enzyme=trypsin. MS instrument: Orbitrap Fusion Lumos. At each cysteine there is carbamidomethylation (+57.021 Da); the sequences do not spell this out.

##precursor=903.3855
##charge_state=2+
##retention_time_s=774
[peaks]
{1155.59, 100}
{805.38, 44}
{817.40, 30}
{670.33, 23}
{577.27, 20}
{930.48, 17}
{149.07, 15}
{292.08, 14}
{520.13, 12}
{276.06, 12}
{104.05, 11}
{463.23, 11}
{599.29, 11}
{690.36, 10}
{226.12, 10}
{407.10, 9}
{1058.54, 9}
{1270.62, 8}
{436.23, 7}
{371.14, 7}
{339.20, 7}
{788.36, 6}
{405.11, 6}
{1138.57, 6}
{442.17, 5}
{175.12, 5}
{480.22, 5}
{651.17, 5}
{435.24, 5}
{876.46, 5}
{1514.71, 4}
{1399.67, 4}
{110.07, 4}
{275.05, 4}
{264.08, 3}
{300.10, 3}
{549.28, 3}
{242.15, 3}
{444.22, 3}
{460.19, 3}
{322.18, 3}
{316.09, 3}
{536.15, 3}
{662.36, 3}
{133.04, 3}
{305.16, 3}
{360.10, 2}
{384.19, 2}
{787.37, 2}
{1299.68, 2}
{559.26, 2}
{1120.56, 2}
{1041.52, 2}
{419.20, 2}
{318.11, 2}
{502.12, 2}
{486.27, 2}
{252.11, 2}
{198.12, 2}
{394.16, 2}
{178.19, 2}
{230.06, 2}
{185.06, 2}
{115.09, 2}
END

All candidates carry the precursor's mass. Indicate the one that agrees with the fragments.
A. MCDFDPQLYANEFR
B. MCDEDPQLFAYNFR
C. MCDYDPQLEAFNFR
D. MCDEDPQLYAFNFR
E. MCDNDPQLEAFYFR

B, MCDEDPQLFAYNFR.

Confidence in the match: 99%
Peak annotations:
immonium M: 104.05
immonium C(cam): 133.04
y(1): 175.12
internal-PQ-CO: 198.12
internal-PQ: 226.12
internal-QL: 242.15
a(2): 264.08
internal-CD: 276.06
b(2): 292.08
y(2)-NH3: 305.16
y(2): 322.18
internal-PQL: 339.20
internal-DED: 360.10
internal-CDE: 405.11
b(3): 407.10
y(3)-NH3: 419.20
y(3): 436.23
internal-PQLF: 486.27
internal-CDED: 520.13
b(4): 536.15
y(4): 599.29
b(5): 651.17
y(5): 670.33
y(6): 817.40
y(7): 930.48
y(8)-NH3: 1041.52
y(8): 1058.54
y(9)-NH3: 1138.57
y(9): 1155.59
y(10): 1270.62
y(11): 1399.67
y(12): 1514.71